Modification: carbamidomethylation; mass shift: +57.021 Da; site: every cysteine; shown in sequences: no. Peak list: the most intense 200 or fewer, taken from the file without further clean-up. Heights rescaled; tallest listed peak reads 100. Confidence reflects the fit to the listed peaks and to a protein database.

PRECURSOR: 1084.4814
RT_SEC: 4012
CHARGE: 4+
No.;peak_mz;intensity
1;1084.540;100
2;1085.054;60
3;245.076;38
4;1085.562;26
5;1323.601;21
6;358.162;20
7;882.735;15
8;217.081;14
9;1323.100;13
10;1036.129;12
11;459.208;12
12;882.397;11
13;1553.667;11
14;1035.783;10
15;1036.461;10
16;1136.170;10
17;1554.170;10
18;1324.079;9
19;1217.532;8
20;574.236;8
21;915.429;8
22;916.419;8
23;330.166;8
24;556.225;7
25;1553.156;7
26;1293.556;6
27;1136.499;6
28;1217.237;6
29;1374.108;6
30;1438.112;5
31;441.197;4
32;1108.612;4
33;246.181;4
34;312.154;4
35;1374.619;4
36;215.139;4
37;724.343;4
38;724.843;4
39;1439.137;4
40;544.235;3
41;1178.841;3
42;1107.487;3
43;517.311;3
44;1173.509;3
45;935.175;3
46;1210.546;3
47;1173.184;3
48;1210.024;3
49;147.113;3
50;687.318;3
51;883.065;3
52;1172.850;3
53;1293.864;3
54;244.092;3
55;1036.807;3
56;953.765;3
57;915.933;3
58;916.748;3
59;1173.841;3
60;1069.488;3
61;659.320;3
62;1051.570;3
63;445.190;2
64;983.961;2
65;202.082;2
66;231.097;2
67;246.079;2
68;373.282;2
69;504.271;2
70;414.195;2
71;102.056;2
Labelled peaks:
102.06	immonium E
147.11	y1
202.08	internal SN
215.14	internal LT
217.08	a2
231.10	internal TE
244.09	internal DQ
245.08	b2
246.08	b2 13C
246.18	y2
330.17	a3
358.16	b3
441.20	b4-H2O
445.19	internal TDLD
459.21	b4
504.27	y4
556.23	b5-H2O
574.24	b5
659.32	a6
687.32	b6
724.34	y12²⁺
724.84	y12²⁺ 13C
882.40	y23³⁺
882.74	y23³⁺ 13C
883.07	y23³⁺ 13C2
915.43	y16²⁺
915.93	y16²⁺ 13C
983.96	y17²⁺
1035.78	y27³⁺
1293.56	b23-NH3²⁺
1323.10	y23²⁺
1323.60	y23²⁺ 13C
Likeliest peptide: DELTDLDQSNVTEETPEGEEHHPVADTENKENEVEEVK - 0.90
Molecular formula: C178H276N48O78 | Calculated monoisotopic mass: 4333.9106 Da | Mass error: -3.3 ppm | Backbone bonds with an ion: 13 of 37 | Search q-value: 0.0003 | Residues the ladder does not order: D1-E2, D7-V11, T12-T15, P16-H21, P23-D26, T27-V34

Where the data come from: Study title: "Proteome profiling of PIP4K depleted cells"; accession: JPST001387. Source species: Homo sapiens. Sample details: strain: U2OS; material: cells. Enzyme used for proteolysis: trypsin. Which instrument? Q Exactive.